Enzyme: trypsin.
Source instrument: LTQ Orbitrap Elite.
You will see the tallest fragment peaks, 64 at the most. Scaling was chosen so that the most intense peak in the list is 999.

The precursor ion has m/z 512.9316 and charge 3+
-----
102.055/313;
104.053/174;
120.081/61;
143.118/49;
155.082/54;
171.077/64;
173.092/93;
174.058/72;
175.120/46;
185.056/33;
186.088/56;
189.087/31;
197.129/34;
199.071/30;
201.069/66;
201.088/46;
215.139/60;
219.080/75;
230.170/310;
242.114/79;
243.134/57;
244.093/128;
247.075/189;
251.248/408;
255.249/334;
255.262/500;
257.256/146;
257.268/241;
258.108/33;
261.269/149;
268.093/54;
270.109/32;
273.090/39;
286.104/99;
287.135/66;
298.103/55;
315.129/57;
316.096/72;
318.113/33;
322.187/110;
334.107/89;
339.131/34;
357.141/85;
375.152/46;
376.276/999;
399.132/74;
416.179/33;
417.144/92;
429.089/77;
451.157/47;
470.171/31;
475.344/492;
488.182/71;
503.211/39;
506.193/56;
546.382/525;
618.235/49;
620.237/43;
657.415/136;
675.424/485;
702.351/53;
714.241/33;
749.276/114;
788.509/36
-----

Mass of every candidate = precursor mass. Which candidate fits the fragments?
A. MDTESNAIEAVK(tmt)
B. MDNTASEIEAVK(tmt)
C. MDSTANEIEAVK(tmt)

C
Matched fragment ions of the b and y series: 7 for A, 8 for B and 10 for C.

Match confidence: confident, 99%
Matched peaks: {"immonium E": 102.055, "immonium M": 104.053, "int(TA-H2O)": 155.082, "int(ST-H2O)": 171.077, "int(TA)": 173.092, "int(AN)": 186.088, "int(ST)": 189.087, "int(EA)": 201.088, "int(EI-CO)": 215.139, "a2": 219.080, "intact tag": 230.170, "int(EI)": 243.134, "int(NE)": 244.093, "b2": 247.075, "int(TAN)": 287.135, "int(ANE)": 315.129, "b3-H2O": 316.096, "b3": 334.107, "int(DSTA)": 375.152, "y1": 376.276, "int(TANE)": 416.179, "b4-H2O": 417.144, "y2": 475.344, "b5-H2O": 488.182, "b5": 506.193, "y3": 546.382, "b6": 620.237, "y4-H2O": 657.415, "y4": 675.424, "b7": 749.276, "y5": 788.509}